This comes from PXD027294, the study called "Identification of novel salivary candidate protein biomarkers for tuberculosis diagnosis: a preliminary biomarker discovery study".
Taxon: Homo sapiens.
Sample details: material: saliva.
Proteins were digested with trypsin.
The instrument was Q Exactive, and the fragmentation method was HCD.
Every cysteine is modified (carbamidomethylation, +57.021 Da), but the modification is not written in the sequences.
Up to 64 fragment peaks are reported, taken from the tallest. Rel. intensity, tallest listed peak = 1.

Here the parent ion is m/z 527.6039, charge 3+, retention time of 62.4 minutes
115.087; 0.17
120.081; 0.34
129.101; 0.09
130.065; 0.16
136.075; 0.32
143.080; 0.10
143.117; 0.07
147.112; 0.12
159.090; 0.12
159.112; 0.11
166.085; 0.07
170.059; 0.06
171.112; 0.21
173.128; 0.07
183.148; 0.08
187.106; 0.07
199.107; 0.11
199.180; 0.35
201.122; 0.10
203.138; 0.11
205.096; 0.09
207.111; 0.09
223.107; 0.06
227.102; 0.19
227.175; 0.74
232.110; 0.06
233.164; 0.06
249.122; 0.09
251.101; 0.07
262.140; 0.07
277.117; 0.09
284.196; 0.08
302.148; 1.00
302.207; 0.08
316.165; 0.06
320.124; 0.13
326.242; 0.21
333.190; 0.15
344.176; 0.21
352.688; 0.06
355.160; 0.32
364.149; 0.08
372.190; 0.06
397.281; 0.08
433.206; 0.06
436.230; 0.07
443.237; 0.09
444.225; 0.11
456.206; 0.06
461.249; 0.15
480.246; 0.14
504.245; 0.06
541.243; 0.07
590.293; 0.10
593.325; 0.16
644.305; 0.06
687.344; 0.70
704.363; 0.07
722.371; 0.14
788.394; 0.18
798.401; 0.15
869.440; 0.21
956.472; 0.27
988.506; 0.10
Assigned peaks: y1 147.112, y2 333.190, y3 461.249, y4 590.293, y5 687.344, y5++ 344.176, y6 788.394, y8 988.506, y12+++ 480.246, b2 143.080, y1-H2O 129.101, y2-NH3 316.165, y3-H2O 443.237, y3-NH3 444.225, a2 115.087, internal PEQ 355.160, internal TPEQ 456.206, imm(Y) 136.075, imm(W) 159.090
Sequence: AASSYLSLTPEQWK (prob. 99%)
Formula: C72H109N17O23
Calculated mass: 1579.7882 Da
Cleavages seen: 8 of 13
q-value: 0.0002
Termini: one end was not made by the enzyme
Order taken from the database: S3-L6, S7-L8